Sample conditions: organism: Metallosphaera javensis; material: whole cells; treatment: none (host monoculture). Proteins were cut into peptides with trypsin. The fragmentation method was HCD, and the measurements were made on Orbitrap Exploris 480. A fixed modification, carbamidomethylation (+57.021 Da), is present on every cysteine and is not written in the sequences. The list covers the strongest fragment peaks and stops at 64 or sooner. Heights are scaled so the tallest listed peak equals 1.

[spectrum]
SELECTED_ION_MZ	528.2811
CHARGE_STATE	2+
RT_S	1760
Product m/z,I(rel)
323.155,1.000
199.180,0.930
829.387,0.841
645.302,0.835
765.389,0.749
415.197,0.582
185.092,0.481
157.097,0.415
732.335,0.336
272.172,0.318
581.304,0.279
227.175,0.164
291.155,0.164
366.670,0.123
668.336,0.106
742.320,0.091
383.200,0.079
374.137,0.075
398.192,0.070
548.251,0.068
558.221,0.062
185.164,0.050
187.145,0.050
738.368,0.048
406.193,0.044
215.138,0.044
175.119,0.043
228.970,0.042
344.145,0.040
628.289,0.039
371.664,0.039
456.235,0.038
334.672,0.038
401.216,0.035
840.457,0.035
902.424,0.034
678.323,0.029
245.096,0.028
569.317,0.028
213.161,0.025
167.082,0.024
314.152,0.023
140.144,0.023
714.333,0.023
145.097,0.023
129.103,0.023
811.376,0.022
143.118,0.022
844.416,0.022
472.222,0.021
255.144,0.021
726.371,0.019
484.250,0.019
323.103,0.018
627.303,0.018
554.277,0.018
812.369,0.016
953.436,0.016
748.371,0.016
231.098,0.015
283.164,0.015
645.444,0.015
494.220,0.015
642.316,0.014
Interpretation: LIPSPM[+15.9949]EPR
Confidence: 99%
Modified residues: oxidation on M6
Monoisotopic mass: 1054.5481 Da
Precursor mass error: -0.4 ppm
Bonds covered: 7 of 8
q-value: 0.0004
Residues the ladder does not order: none
Labelled peaks:
  157.097 int. PS-28
  167.082 int. PS-18
  175.119 y1
  185.092 int. PS
  199.180 a2
  227.175 b2
  245.096 int. PM[+15.9949]
  255.144 y2-17
  272.172 y2
  291.155 y5-64^2
  314.152 y5-18^2
  323.155 y5^2
  334.672 y6-64^2
  366.670 y6^2
  374.137 int. PM[+15.9949]E
  383.200 y3-18
  401.216 y3
  406.193 y7-18^2
  415.197 y7^2
  484.250 y4-64
  548.251 y4
  558.221 int. PSPM[+15.9949]E
  581.304 y5-64
  645.302 y5
  668.336 y6-64
  732.335 y6
  765.389 y7-64
  811.376 y7-18
  829.387 y7